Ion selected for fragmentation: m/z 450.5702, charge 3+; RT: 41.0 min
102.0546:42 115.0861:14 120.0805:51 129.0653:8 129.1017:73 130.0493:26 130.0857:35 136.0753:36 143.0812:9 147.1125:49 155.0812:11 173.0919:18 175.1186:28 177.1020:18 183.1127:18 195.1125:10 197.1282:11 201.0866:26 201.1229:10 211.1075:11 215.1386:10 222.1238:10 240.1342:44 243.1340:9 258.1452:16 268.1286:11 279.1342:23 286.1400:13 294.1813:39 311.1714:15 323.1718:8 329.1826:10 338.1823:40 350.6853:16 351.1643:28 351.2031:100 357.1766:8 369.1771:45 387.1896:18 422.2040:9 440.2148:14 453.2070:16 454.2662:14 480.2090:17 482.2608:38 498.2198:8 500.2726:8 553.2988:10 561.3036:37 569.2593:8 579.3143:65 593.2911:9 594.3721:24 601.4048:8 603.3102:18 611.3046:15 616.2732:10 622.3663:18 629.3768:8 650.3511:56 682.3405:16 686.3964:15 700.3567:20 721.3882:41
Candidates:
1) EKELEAAEVGFK 0.99
Chemical formula: C60H96N14O21
Monoisotopic mass: 1348.6874 Da
Error: +1.0 ppm
Explained intensity: 64%
Backbone bonds with an ion: 9 of 11
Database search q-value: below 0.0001
Species: Pisum sativum
Order not shown by the fragments: E1-K2, E8-V9
Interpreted peaks:
102.0546 42 a1
115.0861 14 internal AA-CO
120.0805 51 immonium F
129.0653 8 ?
129.1017 73 y1-H2O
130.0493 26 ?
130.0857 35 y1-NH3
136.0753 36 ?
143.0812 9 internal AA
147.1125 49 y1
155.0812 11 ?
173.0919 18 internal EA-CO
175.1186 28 ?
177.1020 18 ?
183.1127 18 ?
195.1125 10 ?
197.1282 11 ?
201.0866 26 internal EA
201.1229 10 ?
211.1075 11 ?
215.1386 10 internal EL-CO
222.1238 10 ?
240.1342 44 b2-H2O
243.1340 9 internal EL
258.1452 16 b2
268.1286 11 internal EVG-H2O
279.1342 23 ?
286.1400 13 internal EVG
294.1813 39 y2
311.1714 15 ?
323.1718 8 ?
329.1826 10 ?
338.1823 40 ?
350.6853 16 ?
351.1643 28 ?
351.2031 100 y3
357.1766 8 internal AEVG
369.1771 45 b3-H2O
387.1896 18 b3
422.2040 9 ?
440.2148 14 ?
453.2070 16 ?
454.2662 14 ?
480.2090 17 ?
482.2608 38 y9++
498.2198 8 ?
500.2726 8 b4
553.2988 10 ?
561.3036 37 y5-H2O
569.2593 8 ?
579.3143 65 y5
593.2911 9 b11-H2O++
594.3721 24 ?
601.4048 8 ?
603.3102 18 ?
611.3046 15 b5-H2O
616.2732 10 ?
622.3663 18 ?
629.3768 8 ?
650.3511 56 y6
682.3405 16 b6-H2O
686.3964 15 ?
700.3567 20 b6
721.3882 41 y7

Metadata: Organism of origin: Lathyrus oleraceus. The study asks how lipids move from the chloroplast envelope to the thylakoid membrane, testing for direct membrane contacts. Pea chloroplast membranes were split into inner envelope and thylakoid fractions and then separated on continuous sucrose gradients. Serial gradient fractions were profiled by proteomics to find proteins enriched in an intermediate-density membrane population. Pea chloroplasts were lysed, and membranes were separated on discontinuous then continuous sucrose gradients. Fractions were TCA-precipitated, gel-loaded and digested in-gel with trypsin. Peptides were run by nano-LC-MS/MS on a CSH C18 column with an Orbitrap Eclipse and searched with Mascot. Sample conditions: material: chloroplast membrane fraction; extract: sucrose gradient membrane fraction, in-gel tryptic digest. Proteolytic enzyme: trypsin. Acquired on Orbitrap Eclipse.